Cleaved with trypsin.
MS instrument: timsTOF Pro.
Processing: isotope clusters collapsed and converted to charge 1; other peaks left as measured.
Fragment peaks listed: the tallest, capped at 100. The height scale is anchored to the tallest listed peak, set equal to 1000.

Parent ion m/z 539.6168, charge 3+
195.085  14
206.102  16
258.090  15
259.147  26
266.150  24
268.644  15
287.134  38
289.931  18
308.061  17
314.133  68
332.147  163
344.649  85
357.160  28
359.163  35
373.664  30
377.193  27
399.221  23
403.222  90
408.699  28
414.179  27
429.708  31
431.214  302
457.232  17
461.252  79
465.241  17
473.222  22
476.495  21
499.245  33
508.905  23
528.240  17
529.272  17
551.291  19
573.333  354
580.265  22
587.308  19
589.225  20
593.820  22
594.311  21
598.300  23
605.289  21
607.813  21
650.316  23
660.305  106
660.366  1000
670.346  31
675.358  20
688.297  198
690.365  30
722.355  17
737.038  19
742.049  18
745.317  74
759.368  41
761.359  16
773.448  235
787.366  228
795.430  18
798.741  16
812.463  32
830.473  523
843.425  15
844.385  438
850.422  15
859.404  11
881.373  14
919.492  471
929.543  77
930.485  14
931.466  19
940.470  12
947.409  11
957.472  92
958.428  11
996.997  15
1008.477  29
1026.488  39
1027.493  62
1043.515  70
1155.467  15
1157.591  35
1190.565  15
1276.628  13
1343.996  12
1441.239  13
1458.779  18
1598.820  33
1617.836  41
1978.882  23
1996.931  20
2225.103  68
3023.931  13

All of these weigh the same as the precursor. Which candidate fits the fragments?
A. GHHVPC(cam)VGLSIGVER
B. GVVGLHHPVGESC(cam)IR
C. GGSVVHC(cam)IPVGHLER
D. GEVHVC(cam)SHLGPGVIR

GHHVPC(cam)VGLSIGVER (A).

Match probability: 99%
Explained peaks: b2 (195.085); int PC(cam) (258.090); y2-NH3 (287.134); b3-H2O (314.133); b3 (332.147); b6^2 (344.649); int VPC(cam) (357.160); int IGVE (399.221); a4 (403.222); int PC(cam)VG (414.179); b4 (431.214); y5 (573.333); y11^2 (593.820); b12^2 (607.813); a6 (660.305); y6 (660.366); b6 (688.297); a7 (759.368); y7 (773.448); b7 (787.366); y8-H2O (812.463); y8 (830.473); b8 (844.385); y9 (929.543); b9 (957.472); b10-H2O (1026.488); b11 (1157.591)